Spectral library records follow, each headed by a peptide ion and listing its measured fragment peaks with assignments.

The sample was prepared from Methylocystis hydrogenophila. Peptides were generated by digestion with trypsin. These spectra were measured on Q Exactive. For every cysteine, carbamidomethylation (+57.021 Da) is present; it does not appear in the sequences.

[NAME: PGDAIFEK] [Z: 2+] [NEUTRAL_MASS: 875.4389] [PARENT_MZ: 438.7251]
mz	Intensity (%)	ion
70.0659	100.0	imm P
72.0815	13.4
74.0608	7.4
84.0450	5.6	imm E-H2O
84.0814	13.2	imm K-NH3
86.0970	33.5	imm L/I
87.0559	1.1
97.4657	1.1
98.0604	2.6
101.0713	2.1
102.0555	7.7	imm E
104.0532	1.2
110.0716	11.1
115.0866	1.2
116.0709	13.8
120.0810	30.0	imm F
127.0866	5.3	a2+
129.1025	17.4	y1-H2O+
130.0864	10.2	y1-NH3+
136.0758	3.9
143.0814	11.5
143.1180	1.9
147.1128	21.6	y1+
155.0817	7.1	b2+
157.1332	2.2
158.0927	1.1
159.0921	1.2
161.0921	15.5
171.0765	2.5
175.1189	6.6
183.1498	1.1
187.1073	1.2
187.1444	3.2
189.0869	11.4
197.1285	1.8
215.1392	1.9
231.1132	3.7
240.1338	2.9
244.0929	2.4	internal-GDA
246.1799	5.9
258.1445	4.8	y2-H2O+
267.1490	4.6
270.1082	9.2	b3+
276.1571	5.1	y2+
277.1178	2.6	internal-FE
300.1544	2.1	internal-DAI
313.1506	2.7	a4+
330.1290	2.9
331.2042	1.0
337.6747	1.6
341.1461	10.9	b4+
344.1433	2.2
357.1763	3.1	internal-GDAI
405.2162	1.1	y3-H2O+
415.2165	2.4
419.2232	1.2
423.2229	9.5	y3+
426.2323	3.2	a5+
429.7279	2.2
430.2239	1.1
430.7133	2.2
443.2139	3.7
454.2292	5.2	b5+
460.2749	2.7
536.3087	2.9	y4+
537.2933	1.1
573.3043	1.0
575.3017	7.7
582.2869	4.9
607.3462	6.7	y5+
688.3876	14.0
722.3715	4.8	y6+
779.3930	18.7	y7+
END
Confidence: 0.99